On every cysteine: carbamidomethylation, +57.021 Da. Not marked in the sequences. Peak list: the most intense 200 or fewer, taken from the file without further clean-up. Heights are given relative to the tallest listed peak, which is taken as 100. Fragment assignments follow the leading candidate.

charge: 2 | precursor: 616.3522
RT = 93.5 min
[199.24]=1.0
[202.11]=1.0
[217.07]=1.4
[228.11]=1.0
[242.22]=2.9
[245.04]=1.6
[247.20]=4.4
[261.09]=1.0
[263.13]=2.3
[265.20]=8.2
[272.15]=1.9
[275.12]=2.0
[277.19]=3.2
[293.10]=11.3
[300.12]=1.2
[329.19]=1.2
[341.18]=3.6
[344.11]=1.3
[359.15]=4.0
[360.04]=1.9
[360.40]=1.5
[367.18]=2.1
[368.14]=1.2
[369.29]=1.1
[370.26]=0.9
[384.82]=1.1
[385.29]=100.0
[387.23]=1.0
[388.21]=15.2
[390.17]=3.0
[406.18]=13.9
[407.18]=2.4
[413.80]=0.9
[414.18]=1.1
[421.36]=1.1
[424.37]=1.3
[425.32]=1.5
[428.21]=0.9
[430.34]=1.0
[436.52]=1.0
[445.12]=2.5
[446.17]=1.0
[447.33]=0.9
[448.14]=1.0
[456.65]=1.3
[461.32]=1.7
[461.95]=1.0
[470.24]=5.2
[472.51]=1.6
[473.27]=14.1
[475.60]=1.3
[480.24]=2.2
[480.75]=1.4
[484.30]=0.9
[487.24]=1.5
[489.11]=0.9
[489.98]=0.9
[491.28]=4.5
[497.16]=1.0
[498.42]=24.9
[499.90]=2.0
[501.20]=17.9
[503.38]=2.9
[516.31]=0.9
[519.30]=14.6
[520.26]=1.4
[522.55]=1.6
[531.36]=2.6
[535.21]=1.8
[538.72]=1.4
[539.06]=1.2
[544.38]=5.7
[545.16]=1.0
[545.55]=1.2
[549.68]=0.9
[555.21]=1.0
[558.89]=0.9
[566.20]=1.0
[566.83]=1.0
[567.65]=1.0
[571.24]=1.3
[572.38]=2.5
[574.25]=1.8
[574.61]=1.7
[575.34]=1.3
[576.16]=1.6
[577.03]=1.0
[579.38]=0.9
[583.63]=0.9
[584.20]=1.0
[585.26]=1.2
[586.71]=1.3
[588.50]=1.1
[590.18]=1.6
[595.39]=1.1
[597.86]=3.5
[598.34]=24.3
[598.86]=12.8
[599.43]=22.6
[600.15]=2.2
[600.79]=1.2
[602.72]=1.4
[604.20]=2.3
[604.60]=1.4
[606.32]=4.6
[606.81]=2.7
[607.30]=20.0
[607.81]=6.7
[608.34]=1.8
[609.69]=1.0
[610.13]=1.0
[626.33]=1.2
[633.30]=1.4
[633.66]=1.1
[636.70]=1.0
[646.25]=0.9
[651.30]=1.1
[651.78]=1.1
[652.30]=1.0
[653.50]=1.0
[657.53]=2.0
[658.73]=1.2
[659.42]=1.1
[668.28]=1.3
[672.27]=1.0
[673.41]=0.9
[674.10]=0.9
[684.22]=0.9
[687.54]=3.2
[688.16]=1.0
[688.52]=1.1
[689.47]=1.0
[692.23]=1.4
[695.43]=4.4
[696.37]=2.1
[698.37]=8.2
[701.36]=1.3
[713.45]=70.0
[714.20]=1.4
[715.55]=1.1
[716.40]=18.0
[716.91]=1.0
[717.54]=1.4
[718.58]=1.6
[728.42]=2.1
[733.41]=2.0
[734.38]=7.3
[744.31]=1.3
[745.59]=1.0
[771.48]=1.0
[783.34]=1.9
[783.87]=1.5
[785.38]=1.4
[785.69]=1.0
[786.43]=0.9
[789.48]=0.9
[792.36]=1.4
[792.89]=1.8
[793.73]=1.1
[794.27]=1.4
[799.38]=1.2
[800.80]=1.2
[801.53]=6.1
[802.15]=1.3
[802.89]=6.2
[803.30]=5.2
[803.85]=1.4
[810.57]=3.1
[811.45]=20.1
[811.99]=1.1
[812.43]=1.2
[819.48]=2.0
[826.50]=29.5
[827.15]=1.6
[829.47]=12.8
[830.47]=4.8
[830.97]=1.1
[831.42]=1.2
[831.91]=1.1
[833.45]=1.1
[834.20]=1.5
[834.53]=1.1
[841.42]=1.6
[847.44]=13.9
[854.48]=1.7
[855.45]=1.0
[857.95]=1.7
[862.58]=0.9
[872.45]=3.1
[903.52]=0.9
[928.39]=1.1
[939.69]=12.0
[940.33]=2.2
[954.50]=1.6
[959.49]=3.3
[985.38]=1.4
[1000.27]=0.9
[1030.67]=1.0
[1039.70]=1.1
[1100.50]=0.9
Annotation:
ion	m/z
y3	385.29
y4	498.42
y5	599.43
y6	713.45
y7	826.50
y8	939.69
b2	293.10
b3	406.18
b4	519.30
b6	734.38
b7	847.44
y3-H2O	367.18
y6-H2O	695.43
b2-H2O	275.12
b3-H2O	388.21
b4-H2O	501.20
b6-H2O	716.40
b7-H2O	829.47
a2	265.20
a4	491.28
a7	819.48
parent-H2O++	607.30
b3 isotope	407.18
b4 isotope	520.26
Rank 1: EYLINTLPLR - almost certain
Calculated monoisotopic mass: 1230.6972 Da; Bond coverage: 6 of 9; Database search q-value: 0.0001; Order not shown by the fragments: E1-Y2, P8-R10

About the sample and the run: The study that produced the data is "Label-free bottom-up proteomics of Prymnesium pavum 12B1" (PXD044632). The sample under study is from Prymnesium parvum. Experimental condition: strain: 12B1; material: lyophilized cell pellet; extract: tryptic peptides (urea/SDS lysate). Protease for the digest: trypsin. Fragmentation by CID; spectra measured on Orbitrap Fusion. Fragment masses are of low resolution, good to about 0.5 m/z.